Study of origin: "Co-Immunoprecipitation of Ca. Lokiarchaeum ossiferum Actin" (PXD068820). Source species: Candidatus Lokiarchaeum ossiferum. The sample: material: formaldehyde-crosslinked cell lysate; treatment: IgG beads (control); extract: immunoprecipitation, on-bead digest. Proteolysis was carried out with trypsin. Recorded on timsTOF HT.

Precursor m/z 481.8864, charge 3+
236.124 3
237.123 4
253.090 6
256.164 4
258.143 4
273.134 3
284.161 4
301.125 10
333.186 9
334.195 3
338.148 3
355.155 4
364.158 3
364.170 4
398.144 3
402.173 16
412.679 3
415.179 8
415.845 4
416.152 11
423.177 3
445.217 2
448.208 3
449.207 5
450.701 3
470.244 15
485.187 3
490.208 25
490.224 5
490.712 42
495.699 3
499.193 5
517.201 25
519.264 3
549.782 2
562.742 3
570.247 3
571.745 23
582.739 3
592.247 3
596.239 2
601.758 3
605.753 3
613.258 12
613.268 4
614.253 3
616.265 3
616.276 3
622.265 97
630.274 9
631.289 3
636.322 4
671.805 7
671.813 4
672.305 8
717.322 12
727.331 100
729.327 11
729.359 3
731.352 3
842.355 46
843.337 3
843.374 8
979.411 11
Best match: TVTYHDPC(cam)HTGR
Confidence: 99%
Elemental formula: C60H90N20O20S; Theoretical neutral mass: 1442.6361 Da; Precursor error: +0.9 ppm; Cleavages seen: 9 of 11; Measured neutral mass: 1442.637 Da; Order not shown by the fragments: T10-R12
Peak assignments: 253.090 = HD internal; 284.161 = b3-H2O; 333.186 = y3; 364.170 = y6 2+; 402.173 = TYH internal; 412.679 = y7-H2O 2+; 415.179 = y10 3+; 416.152 = YHD internal; 470.244 = y4; 490.208 = y8 2+; 517.201 = TYHD internal; 562.742 = y9-H2O 2+; 571.745 = y9 2+; 613.258 = y5-NH3; 622.265 = y10 2+; 630.274 = y5; 671.805 = y11 2+; 672.305 = y11 2+ 13C; 717.322 = b6; 727.331 = y6; 842.355 = y7; 979.411 = y8